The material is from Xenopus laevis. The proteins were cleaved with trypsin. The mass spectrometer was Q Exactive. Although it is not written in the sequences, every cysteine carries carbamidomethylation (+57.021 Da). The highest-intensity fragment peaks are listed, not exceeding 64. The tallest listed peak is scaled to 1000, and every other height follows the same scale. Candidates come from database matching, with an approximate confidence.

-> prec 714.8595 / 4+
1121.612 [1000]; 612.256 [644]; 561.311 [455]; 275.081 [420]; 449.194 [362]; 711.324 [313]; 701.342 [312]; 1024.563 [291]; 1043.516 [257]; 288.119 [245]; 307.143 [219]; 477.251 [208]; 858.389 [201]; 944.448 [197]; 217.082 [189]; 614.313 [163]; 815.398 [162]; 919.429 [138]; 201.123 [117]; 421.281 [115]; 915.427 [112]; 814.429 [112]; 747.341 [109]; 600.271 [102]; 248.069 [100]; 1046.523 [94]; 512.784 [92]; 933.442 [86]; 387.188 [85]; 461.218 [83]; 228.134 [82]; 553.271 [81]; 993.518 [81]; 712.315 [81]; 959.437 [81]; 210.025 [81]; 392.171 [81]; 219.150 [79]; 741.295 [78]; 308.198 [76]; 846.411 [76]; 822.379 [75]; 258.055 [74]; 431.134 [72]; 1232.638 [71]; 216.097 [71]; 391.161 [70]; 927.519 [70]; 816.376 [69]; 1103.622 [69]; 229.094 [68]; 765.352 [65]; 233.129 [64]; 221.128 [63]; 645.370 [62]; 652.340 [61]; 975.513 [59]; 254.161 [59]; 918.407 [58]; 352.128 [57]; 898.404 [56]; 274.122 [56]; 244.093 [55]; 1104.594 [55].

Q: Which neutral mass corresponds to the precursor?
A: 2855.409 Da = 4 × (m/z − 1.00728).

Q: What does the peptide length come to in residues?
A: 25 residues in total.

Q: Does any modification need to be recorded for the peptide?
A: No, there is none to report.

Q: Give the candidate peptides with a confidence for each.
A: {"NNKNEFVSLINCSSQPPLISHGICK": 0.99}

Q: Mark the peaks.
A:
y2: 307.143
y4: 477.251
y5: 614.313
y6: 701.342
y7: 814.429
y8: 927.519
y9: 1024.563
y9(2+): 512.784
y10: 1121.612
y10(2+): 561.311
b2: 229.094
b5: 600.271
b6: 747.341
b7: 846.411
b8: 933.442
b9: 1046.523
y10-NH3: 1104.594
y11-NH3: 1232.638
b8-H2O: 915.427
internal SL: 201.123
internal SQ: 216.097
internal IN: 228.134
internal NE: 244.093
internal CS: 248.069
internal IC: 274.122
internal NC: 275.081
internal PPL: 308.198
internal NEF: 391.161
internal PPLI: 421.281
internal PPLISH: 645.370

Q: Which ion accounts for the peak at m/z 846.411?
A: m/z 846.411 = b7; the first 7 residues (NNKNEFV), charge 1+.

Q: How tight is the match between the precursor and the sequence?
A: Referenced to the computed m/z of 714.8587, the error is +1.1 ppm.

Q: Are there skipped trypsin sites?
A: It contains 1, located after K3.

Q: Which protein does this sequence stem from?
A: Double-stranded RNA-binding protein Staufen homolog 1 (stau1.S, A0A8J1LZT1), residues 624 to 648 (shared; other genes: 1).